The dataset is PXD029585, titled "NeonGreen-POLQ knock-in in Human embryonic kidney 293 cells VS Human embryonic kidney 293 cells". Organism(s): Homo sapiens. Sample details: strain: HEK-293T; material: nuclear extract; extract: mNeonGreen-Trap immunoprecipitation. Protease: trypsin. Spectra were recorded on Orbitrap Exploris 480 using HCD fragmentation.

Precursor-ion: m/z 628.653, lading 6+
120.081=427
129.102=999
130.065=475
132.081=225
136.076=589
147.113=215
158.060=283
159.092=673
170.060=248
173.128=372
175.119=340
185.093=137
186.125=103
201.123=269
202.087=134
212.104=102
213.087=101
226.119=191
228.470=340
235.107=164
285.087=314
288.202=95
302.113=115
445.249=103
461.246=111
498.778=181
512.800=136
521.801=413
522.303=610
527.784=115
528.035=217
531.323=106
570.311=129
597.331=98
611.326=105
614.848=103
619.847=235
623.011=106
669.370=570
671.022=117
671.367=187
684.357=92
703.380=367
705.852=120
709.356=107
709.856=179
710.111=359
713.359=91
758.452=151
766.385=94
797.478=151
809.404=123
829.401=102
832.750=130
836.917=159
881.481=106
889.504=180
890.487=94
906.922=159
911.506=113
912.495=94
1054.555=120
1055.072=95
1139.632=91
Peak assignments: {"175.119": "y1", "288.202": "y2", "445.249": "y7 2+", "531.323": "y4", "671.022": "y18 3+", "703.380": "y19 3+", "758.452": "y6", "836.917": "y15 2+", "1054.555": "y19 2+"}
Top candidate: ACALSIEESCRPGDKVPPIKPNAGEESVMNLDKLR [0.60]